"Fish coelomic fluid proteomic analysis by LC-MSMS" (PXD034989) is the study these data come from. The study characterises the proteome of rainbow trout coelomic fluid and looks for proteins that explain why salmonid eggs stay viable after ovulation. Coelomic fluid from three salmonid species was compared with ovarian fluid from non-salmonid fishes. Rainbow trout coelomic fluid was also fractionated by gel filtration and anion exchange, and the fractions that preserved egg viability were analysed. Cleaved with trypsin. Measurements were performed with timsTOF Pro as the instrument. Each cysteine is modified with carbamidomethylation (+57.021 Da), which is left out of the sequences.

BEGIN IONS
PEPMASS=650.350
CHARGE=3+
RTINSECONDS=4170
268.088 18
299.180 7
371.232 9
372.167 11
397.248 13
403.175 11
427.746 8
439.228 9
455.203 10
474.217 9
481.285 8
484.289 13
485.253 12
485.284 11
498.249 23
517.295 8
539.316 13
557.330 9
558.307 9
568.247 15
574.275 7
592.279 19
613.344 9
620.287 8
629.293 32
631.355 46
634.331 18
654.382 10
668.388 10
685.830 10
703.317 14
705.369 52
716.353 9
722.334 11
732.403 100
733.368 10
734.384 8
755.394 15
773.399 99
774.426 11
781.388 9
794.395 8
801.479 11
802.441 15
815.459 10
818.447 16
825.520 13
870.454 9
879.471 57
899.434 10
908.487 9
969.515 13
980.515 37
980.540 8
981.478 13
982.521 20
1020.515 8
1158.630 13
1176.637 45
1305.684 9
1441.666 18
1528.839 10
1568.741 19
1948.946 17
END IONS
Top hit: DTSVLKEPVTFTFSHLK
ID confidence: 99%
Next best: none
Modifications: none | Chemical formula: C90H141N21O27 | Explained intensity: 50% | Cleavages seen: 10 of 16 | Neutral mass: 1948.028 Da | Stretches of unproven order: D1-V4, L5-K6, H15-K17
Fragment matches:
- y3, 397.248
- y4, 484.289
- y5, 631.355
- y6, 732.403
- y7, 879.471
- y8, 980.515
- y10, 1176.637
- y11, 1305.684
- b4, 403.175
- b7, 773.399
- b8, 870.454
- b9, 969.515
- b13(2+), 733.368
- y5-H2O, 613.344
- y10-H2O, 1158.630
- y13-H2O, 1528.839
- y16-H2O(2+), 908.487
- b5-H2O, 498.249
- b7-H2O, 755.394
- internal FSH, 372.167
- internal FSHL, 485.253